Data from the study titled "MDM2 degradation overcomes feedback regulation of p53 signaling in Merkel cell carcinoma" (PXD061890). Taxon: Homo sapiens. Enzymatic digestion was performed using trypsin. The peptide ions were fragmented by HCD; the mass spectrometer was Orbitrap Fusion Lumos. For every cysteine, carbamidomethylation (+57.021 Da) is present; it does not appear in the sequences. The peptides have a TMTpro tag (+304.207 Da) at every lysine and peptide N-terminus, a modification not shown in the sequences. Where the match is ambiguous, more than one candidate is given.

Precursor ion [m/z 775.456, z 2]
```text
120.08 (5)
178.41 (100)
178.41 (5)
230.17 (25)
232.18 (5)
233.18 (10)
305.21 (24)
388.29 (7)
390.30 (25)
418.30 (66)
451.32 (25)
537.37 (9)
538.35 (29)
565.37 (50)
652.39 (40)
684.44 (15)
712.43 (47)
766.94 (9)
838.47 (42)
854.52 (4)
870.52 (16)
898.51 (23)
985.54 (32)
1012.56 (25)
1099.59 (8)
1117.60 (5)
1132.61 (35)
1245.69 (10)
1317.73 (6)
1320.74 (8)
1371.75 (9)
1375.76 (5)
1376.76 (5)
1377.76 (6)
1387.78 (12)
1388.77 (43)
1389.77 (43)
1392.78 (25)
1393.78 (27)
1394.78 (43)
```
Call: LFFWNSK (prob. 0.99)
Molecular formula: C64[13C]14H114N12[15N]4O16; Theoretical neutral mass: 1548.8950 Da; Explained intensity: 57%; Bond coverage: 6 of 6; Protein match: Cytoplasmic aconitate hydratase (ACO1, P21399); Location: 633-639; Residues whose order the peaks leave open: none
Peaks accounted for:
```text
120.08 (5) (Imm-F)
178.41 (100) (n/a)
178.41 (5) (n/a)
230.17 (25) (n/a)
232.18 (5) (n/a)
233.18 (10) (n/a)
305.21 (24) (cleaved tag)
388.29 (7) (n/a)
390.30 (25) (a(1))
418.30 (66) (b(1))
451.32 (25) (y(1))
537.37 (9) (a(2))
538.35 (29) (y(2))
565.37 (50) (b(2))
652.39 (40) (y(3))
684.44 (15) (a(3))
712.43 (47) (b(3))
766.94 (9) (prec-NH3++)
838.47 (42) (y(4))
854.52 (4) (n/a)
870.52 (16) (a(4))
898.51 (23) (b(4))
985.54 (32) (y(5))
1012.56 (25) (b(5))
1099.59 (8) (b(6))
1117.60 (5) (n/a)
1132.61 (35) (y(6))
1245.69 (10) (n/a)
1317.73 (6) (n/a)
1320.74 (8) (n/a)
1371.75 (9) (n/a)
1375.76 (5) (n/a)
1376.76 (5) (n/a)
1377.76 (6) (n/a)
1387.78 (12) (n/a)
1388.77 (43) (n/a)
1389.77 (43) (n/a)
1392.78 (25) (n/a)
1393.78 (27) (n/a)
1394.78 (43) (n/a)
```